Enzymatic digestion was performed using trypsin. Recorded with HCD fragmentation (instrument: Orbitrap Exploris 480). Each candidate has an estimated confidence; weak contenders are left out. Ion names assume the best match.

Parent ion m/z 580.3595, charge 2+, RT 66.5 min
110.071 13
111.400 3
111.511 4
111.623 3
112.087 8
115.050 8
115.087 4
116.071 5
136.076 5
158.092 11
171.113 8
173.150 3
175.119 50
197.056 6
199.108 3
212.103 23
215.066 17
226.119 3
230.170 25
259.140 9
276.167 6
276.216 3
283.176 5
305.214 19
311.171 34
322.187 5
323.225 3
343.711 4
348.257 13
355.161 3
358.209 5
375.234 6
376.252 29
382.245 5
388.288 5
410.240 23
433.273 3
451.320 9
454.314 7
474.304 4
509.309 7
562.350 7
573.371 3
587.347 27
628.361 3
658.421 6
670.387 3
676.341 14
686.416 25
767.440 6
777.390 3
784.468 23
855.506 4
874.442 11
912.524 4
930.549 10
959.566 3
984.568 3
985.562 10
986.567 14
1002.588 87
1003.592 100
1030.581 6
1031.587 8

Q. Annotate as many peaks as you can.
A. R-NH3 immonium = 112.09; y1-NH3 = 158.09; y1 = 175.12; y2-NH3 = 259.14; y2 = 276.17; intact tag = 305.21; internal PNV = 311.17; a1 = 348.26; y3-NH3 = 358.21; y3 = 375.23; b1 = 376.25; internal PNVV = 410.24; y4 = 474.30; internal PNVVV = 509.31; y5 = 573.37; b3 = 587.35; a4 = 658.42; y6-NH3 = 670.39; b4 = 686.42; y7-NH3 = 767.44; y7 = 784.47

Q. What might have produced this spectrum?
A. (tmtpro)-APNVVVTR - high, 99%

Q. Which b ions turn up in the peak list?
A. b1, b3 and b4.

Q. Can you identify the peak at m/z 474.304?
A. That peak, m/z 474.304, is y4: the last 4 residues (VVTR), charge 1+.